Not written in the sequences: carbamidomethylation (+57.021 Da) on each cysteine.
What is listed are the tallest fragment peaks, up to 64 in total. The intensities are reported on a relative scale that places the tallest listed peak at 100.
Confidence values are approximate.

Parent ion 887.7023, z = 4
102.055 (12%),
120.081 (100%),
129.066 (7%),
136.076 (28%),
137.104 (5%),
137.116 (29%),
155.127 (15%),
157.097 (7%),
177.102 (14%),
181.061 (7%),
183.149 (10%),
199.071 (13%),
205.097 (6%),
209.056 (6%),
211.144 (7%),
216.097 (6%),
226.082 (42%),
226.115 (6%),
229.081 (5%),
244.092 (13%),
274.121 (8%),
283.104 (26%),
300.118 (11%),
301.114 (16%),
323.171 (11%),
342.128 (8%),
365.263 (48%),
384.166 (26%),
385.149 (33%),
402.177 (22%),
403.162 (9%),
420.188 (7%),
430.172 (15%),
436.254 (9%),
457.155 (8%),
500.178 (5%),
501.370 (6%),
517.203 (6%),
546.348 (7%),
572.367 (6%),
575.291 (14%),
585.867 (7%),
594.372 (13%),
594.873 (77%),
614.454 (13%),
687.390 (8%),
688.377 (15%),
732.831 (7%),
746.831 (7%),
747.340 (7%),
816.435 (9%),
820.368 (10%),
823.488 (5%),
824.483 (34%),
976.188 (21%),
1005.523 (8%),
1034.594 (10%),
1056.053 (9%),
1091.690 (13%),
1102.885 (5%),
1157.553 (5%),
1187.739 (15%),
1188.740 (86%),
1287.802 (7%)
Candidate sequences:
  ENGFSSPPQIK[Label:13C(6)15N(2)]DEPEDDGYFVPPK[Label:13C(6)15N(2)]EDIK[Label:13C(6)15N(2)]PLK[Label:13C(6)15N(2)]	very likely
Error: +2.5 ppm
Matched intensity: 70%
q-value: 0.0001
Protein's organism: Homo sapiens
Precursor neutral mass: 3546.780 Da
Peak labels:
m/z 155.127: y1
m/z 365.263: y3
m/z 501.370: y4
m/z 614.454: y5
m/z 1091.690: y9
m/z 546.348: y9++
m/z 1188.740: y10
m/z 594.873: y10++
m/z 1287.802: y11
m/z 1056.053: y18++
m/z 976.188: y25+++
m/z 244.092: b2
m/z 301.114: b3
m/z 137.116: y1-H2O
m/z 585.867: y10-H2O++
m/z 226.082: b2-H2O
m/z 283.104: b3-H2O
m/z 430.172: b4-H2O
m/z 517.203: b5-H2O
m/z 102.055: a1
m/z 216.097: a2
m/z 177.102: int GF-CO
m/z 183.149: int PL-CO
m/z 205.097: int GF
m/z 211.144: int PL
m/z 323.171: int PPQ
m/z 342.128: int DEP
m/z 436.254: int PPQI
m/z 457.155: int PEDD
m/z 572.367: int PPQIK[Label:13C(6)15N(2)]
m/z 575.291: int PPK[Label:13C(6)15N(2)]ED
m/z 687.390: int PPQIK[Label:13C(6)15N(2)]D
m/z 688.377: int PPK[Label:13C(6)15N(2)]EDI
m/z 120.081: imm F
m/z 136.076: imm Y

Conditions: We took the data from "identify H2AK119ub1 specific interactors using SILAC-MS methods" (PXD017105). The sample originates from Homo sapiens. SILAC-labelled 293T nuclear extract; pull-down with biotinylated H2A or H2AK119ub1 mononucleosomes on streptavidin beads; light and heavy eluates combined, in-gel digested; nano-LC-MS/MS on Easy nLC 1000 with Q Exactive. Sample conditions: strain: HEK293T; material: nuclear extract pull-down; extract: mononucleosome pull-down, in-gel digest; bait: H2AK119ub1 mononucleosome and unmodified H2A mononucleosome mixed. Protease used: trypsin. Spectra were recorded on Q Exactive using HCD fragmentation.